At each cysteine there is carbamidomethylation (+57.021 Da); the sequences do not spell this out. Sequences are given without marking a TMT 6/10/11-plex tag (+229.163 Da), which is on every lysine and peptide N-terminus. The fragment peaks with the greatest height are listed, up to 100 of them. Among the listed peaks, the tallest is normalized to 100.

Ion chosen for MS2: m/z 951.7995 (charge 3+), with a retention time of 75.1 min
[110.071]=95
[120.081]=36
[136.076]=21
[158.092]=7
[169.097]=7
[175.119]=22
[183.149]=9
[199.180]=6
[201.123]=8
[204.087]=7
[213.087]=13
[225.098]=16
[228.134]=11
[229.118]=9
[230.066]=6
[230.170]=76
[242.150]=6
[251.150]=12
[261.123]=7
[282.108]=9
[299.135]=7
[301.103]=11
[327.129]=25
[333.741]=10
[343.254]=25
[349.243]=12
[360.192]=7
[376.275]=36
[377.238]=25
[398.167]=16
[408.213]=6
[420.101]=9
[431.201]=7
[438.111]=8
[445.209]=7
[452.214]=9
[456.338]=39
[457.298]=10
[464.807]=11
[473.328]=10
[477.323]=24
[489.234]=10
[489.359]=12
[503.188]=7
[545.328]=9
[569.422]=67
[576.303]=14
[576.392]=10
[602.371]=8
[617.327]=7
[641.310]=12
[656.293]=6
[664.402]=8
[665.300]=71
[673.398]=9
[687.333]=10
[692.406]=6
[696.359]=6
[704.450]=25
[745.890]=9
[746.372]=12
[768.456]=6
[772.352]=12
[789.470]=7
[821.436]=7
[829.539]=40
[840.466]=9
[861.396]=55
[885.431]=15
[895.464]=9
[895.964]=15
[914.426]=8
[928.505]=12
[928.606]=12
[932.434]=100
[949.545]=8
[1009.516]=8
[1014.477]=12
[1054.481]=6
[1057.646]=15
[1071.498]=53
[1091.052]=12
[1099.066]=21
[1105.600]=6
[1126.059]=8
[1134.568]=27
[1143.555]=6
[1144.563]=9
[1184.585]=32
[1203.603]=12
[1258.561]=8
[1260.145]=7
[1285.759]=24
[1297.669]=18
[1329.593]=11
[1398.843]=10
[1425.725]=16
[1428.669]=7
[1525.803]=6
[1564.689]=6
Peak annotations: 110.071 (imm. H), 158.092 (y1-NH3+), 175.119 (y1+), 230.170 (cleaved tag), 327.129 (internal PDN), 398.167 (internal APDN), 457.298 (b2+), 617.327 (b3+), 641.310 (y5+), 746.372 (b4+), 772.352 (y6+), 861.396 (b5+), 885.431 (y7+), 914.426 (b6-H2O+), 932.434 (b6+), 1014.477 (y8+), 1054.481 (y9-NH3+), 1071.498 (y9+), 1184.585 (y10+), 1258.561 (b9+), 1297.669 (y11+), 1329.593 (b10+), 1425.725 (y12+), 1428.669 (b11+)
Rank 1: QVCEDAPDNAVQLLGELMNQSHR 99%
Formula: C115[13C]4H194N35[15N]O41S2 | Share of listed intensity explained: 38% | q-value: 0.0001 | Protein match: N-acetylgalactosamine kinase (Galk2, Q68FH4) | Organism: Mus musculus | Neutral mass: 2852.377 Da | Order taken from the database: Q1-V2, P7-N9, N19-H22

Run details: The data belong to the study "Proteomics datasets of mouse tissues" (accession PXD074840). The biological source of the sample is Mus musculus. Protein digestion was performed with trypsin. MS2 spectra: HCD, acquired on Orbitrap Exploris 240.